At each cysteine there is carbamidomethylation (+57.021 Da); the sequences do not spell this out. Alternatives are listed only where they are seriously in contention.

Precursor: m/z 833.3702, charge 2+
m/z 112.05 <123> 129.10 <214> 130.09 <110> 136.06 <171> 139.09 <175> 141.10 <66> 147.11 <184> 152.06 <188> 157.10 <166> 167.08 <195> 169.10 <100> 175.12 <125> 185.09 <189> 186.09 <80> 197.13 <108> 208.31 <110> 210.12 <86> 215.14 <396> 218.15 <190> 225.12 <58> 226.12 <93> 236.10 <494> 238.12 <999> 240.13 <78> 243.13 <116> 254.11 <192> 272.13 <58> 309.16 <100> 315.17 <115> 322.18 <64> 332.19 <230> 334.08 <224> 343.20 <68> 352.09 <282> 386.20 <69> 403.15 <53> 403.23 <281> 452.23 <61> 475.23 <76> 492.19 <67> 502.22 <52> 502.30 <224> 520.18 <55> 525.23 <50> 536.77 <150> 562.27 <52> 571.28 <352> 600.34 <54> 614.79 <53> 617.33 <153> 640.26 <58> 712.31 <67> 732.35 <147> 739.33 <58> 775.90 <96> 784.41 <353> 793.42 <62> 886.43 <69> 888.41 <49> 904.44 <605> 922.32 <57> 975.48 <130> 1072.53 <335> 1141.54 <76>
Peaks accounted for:
147.11: y1
218.15: y2
332.19: y3
403.23: y4
502.30: y5
617.33: y6
732.35: y7
904.44: y9
975.48: y10
1072.53: y11
536.77: y11(2+)
712.31: y14(2+)
243.13: b2
129.10: y1-18
130.09: y1-17
315.17: y3-17
386.20: y4-17
886.43: y9-18
1141.54: y12-98
571.28: y12-98(2+)
614.79: y13-98(2+)
225.12: b2-18
322.18: b3-18
215.14: a2
141.10: int. PA-28
157.10: int. PS-28
167.08: int. PS-18
169.10: int. PA
185.09: int. PS
186.09: int. AN
240.13: int. PAA
334.08: int. PSS(ph)-18
352.09: int. PSS(ph)
403.15: int. ATDD
520.18: int. PSS(ph)PA
Best match: ELPSS(ph)PAATDDVANAK 0.90; or ELPS(ph)SPAATDDVANAK 0.05
Error: -2.2 ppm
Share of listed intensity explained: 58%
Cleavages seen: 11 of 15
Observed mass: 1664.726 Da
Order taken from the database: E1-L2, P3-S5, A8-T9

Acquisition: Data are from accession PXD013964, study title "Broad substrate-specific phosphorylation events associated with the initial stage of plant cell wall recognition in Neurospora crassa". Sample source (organism): Neurospora crassa. Sample conditions: strain: FGSC 2489; genotype: wild type; medium: Vogel's salts, pre-grown on 2% sucrose; treatment: D-glucose; dose: 2 mM; time: 2 minute; extract: IMAC phosphopeptide enrichment. Acquisition instrument: Q Exactive.